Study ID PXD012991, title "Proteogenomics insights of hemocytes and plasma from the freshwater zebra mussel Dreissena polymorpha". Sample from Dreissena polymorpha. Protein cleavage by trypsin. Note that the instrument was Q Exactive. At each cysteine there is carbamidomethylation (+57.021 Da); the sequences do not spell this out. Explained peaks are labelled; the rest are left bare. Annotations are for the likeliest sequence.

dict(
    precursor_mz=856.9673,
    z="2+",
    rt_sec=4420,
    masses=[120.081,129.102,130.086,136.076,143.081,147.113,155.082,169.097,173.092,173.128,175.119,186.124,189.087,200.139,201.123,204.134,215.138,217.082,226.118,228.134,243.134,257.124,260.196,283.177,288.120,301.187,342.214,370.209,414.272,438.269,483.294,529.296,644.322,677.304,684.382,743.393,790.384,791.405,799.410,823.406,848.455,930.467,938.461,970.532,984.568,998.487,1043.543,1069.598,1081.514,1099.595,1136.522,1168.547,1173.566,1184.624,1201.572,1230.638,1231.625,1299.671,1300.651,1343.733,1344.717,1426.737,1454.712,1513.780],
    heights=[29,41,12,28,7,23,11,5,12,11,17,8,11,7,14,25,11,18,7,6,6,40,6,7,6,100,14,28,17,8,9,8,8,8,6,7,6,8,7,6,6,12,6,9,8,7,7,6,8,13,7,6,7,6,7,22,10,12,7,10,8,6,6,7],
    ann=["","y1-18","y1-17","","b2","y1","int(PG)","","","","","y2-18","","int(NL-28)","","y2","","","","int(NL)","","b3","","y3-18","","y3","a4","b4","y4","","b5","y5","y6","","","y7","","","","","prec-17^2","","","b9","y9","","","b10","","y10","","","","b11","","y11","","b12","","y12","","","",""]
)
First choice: AANLLMN(+0.98)KLVDDLPGK - almost certain, 99%
Chemical formula: C75H129N19O24S
Calculated mass: 1711.9179 Da
Share of listed intensity explained: 58%
Species: Dreissena polymorpha
Measured neutral mass: 1711.920 Da
Order not fixed by the main ion series: K8-L9